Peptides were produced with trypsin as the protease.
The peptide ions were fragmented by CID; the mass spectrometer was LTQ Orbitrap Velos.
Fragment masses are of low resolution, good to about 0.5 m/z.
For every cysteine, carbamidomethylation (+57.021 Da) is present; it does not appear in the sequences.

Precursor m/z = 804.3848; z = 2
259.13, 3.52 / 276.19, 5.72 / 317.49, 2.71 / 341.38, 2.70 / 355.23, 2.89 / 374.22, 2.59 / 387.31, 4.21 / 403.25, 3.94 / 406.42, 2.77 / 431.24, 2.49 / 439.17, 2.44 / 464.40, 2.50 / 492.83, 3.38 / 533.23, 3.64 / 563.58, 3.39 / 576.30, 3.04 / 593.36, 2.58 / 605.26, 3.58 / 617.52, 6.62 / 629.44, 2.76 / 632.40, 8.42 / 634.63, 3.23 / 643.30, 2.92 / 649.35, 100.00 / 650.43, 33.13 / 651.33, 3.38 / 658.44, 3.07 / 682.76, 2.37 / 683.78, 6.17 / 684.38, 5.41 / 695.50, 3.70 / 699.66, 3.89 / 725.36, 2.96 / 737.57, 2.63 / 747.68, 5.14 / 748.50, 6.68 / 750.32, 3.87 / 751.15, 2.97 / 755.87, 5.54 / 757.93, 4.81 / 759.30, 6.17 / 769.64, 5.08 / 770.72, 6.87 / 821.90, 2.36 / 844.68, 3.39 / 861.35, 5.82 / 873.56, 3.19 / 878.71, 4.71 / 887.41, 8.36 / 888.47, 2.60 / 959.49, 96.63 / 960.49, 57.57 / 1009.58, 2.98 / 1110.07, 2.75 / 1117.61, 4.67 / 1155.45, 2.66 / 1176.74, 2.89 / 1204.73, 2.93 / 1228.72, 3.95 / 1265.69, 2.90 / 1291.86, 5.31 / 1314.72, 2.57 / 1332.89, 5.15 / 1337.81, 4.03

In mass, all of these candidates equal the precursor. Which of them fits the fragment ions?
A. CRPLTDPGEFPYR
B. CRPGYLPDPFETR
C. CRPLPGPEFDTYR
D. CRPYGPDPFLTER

B, i.e. CRPGYLPDPFETR. b and y ion matches: 2 for A, 12 for B, 6 for C and 4 for D.

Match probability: 98%
Fragment ions:
276.19	y2
649.35	y5
861.35	y7
959.49	b8
259.13	y2-NH3
387.31	y3-H2O
632.40	y5-NH3
1176.74	y10-H2O
1314.72	b11-H2O
650.43	y5 iso1
960.49	b8 iso1